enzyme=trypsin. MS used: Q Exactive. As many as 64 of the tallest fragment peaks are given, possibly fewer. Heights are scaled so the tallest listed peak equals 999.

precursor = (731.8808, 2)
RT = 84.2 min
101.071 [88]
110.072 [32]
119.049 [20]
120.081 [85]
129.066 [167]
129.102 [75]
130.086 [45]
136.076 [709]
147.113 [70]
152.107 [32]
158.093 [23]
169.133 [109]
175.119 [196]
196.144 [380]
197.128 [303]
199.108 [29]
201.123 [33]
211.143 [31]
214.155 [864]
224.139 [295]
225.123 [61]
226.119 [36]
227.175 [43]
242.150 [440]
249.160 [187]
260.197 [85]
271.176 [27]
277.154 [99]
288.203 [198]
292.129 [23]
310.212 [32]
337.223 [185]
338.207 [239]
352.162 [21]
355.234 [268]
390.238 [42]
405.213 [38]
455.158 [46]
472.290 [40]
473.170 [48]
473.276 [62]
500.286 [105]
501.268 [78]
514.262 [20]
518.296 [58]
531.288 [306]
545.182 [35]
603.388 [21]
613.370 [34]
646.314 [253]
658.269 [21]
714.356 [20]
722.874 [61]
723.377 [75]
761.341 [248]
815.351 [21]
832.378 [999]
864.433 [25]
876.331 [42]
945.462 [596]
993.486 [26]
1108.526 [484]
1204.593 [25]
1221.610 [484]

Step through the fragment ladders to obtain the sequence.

Precursor at m/z 731.8808 and 2+, hence neutral mass 1461.747 Da.

The y ions, taken from the C-terminus, build up from water plus a proton (19.018):
y1 175.119: +156.101 = R
y2 288.203: +113.084 = L/I
y4 531.288: +243.085 = a gap (could be D + Q, or E + N, or G + W, in either order)
y5 646.314: +115.026 = D
y6 761.341: +115.027 = D
y7 832.378: +71.037 = A
y8 945.462: +113.084 = L/I
y9 1108.526: +163.064 = Y
y10 1221.610: +113.084 = L/I
From the last y ion to the intact peptide (MH+): 241.14 = a gap (could be L/I + Q, in either order)

The b series is read from the N-terminus and starts from a proton (1.007):
b2 242.150: +241.143 = a gap (could be L/I + Q, in either order)
b3 355.234: +113.084 = L/I
b4 518.296: +163.062 = Y

These steps get as far as {241.143}LYLADD{243.085}LR, leaving the gaps open. L = Leu or Ile.

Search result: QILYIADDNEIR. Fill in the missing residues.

241.143 Da is QI, whose residues add up to 241.143.
243.085 Da is NE, whose residues add up to 243.086.
Whole peptide: calculated 1461.746 Da, measured 1461.747.

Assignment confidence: very strong
Annotated peaks:
832.38: y7
214.16: a2
136.08: Y immonium
945.46: y8
1221.61: y10
1108.53: y9
242.15: b2
531.29: y4
224.14: b2-H2O
355.23: b3
646.31: y5
761.34: y6
338.21: b3-NH3
288.20: y2
175.12: y1
249.16: internal-LY-CO
337.22: b3-H2O
500.29: b4-H2O
277.15: internal-LY
101.07: a1
501.27: b4-NH3
723.38: p-H2O++ isotope
722.87: p-H2O++
225.12: b2-NH3
518.30: b4
227.18: internal-IL
390.24: internal-ILY
613.37: b5-H2O
271.18: y2-NH3
1204.59: y10-NH3
158.09: y1-NH3
815.35: y7-NH3
514.26: y4-NH3